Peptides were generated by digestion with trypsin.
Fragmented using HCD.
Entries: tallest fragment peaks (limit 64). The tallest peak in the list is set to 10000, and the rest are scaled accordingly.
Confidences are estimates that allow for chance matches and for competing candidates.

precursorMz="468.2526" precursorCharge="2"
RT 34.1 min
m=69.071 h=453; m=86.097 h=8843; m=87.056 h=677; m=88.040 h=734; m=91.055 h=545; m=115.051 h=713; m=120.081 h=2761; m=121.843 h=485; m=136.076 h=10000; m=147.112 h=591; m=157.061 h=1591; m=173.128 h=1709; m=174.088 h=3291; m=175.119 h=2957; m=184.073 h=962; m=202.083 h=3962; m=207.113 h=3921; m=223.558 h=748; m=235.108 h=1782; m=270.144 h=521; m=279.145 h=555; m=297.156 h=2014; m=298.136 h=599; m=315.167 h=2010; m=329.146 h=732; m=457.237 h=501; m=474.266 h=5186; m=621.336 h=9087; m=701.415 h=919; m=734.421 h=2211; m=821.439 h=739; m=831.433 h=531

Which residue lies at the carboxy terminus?
The residue is arginine (R).

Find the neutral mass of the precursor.
First m/z − 1.00728, then × 2: 934.491 Da.

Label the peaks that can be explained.
ion	m/z
y1	175.12
y4	474.27
y5	621.34
y6	734.42
b2	202.08
b3	315.17
y4-17	457.24
b2-18	184.07
b3-18	297.16
b3-17	298.14
a1	87.06
a2	174.09
imm. L/I	86.10
imm. F	120.08

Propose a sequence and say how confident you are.
1. NSLFGELR: high, 99%

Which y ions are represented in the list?
y1, y4, y5 and y6.